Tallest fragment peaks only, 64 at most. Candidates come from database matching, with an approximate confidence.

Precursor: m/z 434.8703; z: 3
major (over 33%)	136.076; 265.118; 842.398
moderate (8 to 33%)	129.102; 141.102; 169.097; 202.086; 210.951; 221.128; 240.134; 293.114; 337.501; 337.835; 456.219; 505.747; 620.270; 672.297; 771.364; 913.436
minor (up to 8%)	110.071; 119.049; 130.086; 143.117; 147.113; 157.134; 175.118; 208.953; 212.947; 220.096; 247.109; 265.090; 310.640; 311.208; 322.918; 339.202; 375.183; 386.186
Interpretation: YEPAAVSEHGDK
Match confidence: confident
Share of listed intensity explained: 80%; Bonds covered: 7 of 11; Taxon: Canis lupus; Order not fixed by the main ion series: Y1-E2, S7-E8, H9-D11
Annotated peaks: 147.113 is y1; 456.219 is y4; 672.297 is y6; 771.364 is y7; 386.186 is y7++; 842.398 is y8; 913.436 is y9; 505.747 is y10++; 337.501 is y10+++; 293.114 is b2; 129.102 is y1-H2O; 130.086 is y1-NH3; 265.118 is a2; 141.102 is int(PA-CO); 169.097 is int(PA); 240.134 is int(PAA); 339.202 is int(PAAV); 110.071 is imm. H; 136.076 is imm. Y; 337.835 is y10+++ isotope

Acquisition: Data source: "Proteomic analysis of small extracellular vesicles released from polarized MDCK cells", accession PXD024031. organism=Canis lupus familiaris. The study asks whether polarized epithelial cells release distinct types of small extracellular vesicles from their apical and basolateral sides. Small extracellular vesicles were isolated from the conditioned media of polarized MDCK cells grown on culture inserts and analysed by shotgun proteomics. Experimental condition: strain: MDCK; material: small extracellular vesicles (100,000 g pellet) from conditioned medium; medium: culture medium without fetal bovine serum. Proteolysis: trypsin. Data were collected on Q Exactive.